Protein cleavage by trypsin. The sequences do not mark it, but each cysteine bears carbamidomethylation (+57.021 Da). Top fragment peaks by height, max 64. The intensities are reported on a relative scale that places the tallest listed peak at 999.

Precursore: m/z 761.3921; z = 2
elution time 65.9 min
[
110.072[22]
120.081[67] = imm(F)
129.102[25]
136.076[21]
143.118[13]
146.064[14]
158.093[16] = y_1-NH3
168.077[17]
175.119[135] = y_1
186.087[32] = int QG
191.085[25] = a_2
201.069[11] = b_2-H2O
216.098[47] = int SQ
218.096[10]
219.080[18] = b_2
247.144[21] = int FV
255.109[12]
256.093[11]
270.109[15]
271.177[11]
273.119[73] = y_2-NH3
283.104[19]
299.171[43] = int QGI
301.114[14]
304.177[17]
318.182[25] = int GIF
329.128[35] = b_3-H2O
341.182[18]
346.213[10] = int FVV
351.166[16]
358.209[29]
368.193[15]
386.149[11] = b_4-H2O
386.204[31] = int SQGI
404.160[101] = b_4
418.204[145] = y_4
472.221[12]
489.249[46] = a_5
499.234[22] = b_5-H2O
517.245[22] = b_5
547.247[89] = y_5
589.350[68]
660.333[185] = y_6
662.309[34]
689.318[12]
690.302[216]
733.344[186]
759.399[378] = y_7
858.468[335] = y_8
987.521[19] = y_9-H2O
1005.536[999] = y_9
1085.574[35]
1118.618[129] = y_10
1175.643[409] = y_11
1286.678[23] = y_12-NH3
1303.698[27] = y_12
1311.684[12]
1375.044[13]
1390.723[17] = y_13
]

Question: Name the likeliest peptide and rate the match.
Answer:
1. MSQGIFVVLEGADR, 0.99

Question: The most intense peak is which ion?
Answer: For m/z 1005.536, the assignment is y_9: the last 9 residues (FVVLEGADR), charge 1+.

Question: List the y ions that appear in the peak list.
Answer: y1, y4, y5, y6, y7, y8, y9, y10, y11, y12 and y13.